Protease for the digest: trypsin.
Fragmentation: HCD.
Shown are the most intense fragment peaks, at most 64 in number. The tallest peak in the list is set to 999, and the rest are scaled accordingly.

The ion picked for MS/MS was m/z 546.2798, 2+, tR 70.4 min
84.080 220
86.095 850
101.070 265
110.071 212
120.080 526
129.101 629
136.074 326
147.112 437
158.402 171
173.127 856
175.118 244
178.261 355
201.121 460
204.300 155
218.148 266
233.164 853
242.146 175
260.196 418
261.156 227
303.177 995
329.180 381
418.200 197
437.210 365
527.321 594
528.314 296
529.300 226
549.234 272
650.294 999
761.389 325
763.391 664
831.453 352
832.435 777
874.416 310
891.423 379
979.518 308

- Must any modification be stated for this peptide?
  The answer is no.

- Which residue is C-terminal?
  Arginine, R.

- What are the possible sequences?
  SLQITMDQR (99%)

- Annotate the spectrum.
  86.095: immonium L/I; 101.070: immonium Q; 173.127: a2; 175.118: y1; 201.121: b2; 242.146: LQ internal; 303.177: y2; 329.180: b3; 418.200: y3; 437.210: y7-H2O++; 549.234: y4; 650.294: y5; 763.391: y6; 874.416: y7-NH3; 891.423: y7

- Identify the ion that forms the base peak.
  mz=650.294; ion=y5; description=the last 5 residues (TMDQR), charge 1+

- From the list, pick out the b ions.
  b2 and b3.